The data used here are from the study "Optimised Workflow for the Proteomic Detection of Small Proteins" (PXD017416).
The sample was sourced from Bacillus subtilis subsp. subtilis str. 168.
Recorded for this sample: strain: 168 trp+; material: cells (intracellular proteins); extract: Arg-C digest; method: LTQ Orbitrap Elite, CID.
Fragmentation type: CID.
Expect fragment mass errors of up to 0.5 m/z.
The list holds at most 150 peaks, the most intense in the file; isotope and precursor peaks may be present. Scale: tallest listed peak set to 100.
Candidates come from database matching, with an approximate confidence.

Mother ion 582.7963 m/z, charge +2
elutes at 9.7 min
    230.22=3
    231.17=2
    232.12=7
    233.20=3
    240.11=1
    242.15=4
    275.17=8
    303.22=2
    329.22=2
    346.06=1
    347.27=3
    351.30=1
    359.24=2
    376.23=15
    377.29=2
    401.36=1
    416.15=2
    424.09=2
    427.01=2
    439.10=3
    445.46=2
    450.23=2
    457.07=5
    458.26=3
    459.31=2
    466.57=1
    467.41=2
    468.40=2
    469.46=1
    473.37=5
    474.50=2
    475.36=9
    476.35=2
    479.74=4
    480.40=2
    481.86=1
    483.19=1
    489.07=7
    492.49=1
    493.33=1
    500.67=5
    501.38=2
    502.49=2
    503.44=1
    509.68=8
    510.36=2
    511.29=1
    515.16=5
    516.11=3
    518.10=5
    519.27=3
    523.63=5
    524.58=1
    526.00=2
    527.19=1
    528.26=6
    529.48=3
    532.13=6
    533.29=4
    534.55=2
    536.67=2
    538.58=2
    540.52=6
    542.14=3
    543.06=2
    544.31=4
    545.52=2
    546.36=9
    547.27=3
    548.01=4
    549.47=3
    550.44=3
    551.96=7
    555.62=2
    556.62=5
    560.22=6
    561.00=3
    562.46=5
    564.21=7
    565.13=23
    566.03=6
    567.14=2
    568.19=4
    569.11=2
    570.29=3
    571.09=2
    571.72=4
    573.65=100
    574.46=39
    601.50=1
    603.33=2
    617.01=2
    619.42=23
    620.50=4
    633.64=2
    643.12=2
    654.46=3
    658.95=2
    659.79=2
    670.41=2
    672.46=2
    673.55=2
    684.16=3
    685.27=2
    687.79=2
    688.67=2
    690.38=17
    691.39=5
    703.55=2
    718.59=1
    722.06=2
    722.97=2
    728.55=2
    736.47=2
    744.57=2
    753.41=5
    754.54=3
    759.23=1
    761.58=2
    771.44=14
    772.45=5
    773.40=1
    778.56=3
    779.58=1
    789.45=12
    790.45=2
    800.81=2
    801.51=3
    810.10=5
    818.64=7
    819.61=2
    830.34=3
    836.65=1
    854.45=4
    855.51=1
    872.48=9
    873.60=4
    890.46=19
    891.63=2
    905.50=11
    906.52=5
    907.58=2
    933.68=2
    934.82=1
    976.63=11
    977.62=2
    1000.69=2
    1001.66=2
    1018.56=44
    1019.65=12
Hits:
* TSASQAGSVTKQ, near certain
Calculated monoisotopic mass: 1163.5782 Da
Mass error: -0.2 ppm
Cleavages seen: 8 of 11
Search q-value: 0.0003
Protein match: tRNA nuclease WapA (wapA, Q07833)
Protein's organism: Bacillus subtilis
Neutral mass: 1163.578 Da
Specificity: one end was not made by the enzyme
Residues the ladder does not order: T1-S2, Q5-A6, S8-V9
Peak assignments: 275.17: y2, 376.23: y3, 562.46: y5, 619.42: y6, 905.50: y9, 976.63: y10, 347.27: b4, 546.36: b6, 789.45: b9, 890.46: b10, 1018.56: b11, 801.51: y8-NH3, 242.15: b3-H2O, 329.22: b4-H2O, 528.26: b6-H2O, 771.44: b9-H2O, 872.48: b10-H2O, 475.36: y4 or b5, 690.38: b8 or y7, 573.65: prec-H2O²⁺, 377.29: y3 isotope, 547.27: b6 isotope, 620.50: y6 isotope, 790.45: b9 isotope, 873.60: b10-H2O isotope, 891.63: b10 isotope, 906.52: y9 isotope, 977.62: y10 isotope, 1019.65: b11 isotope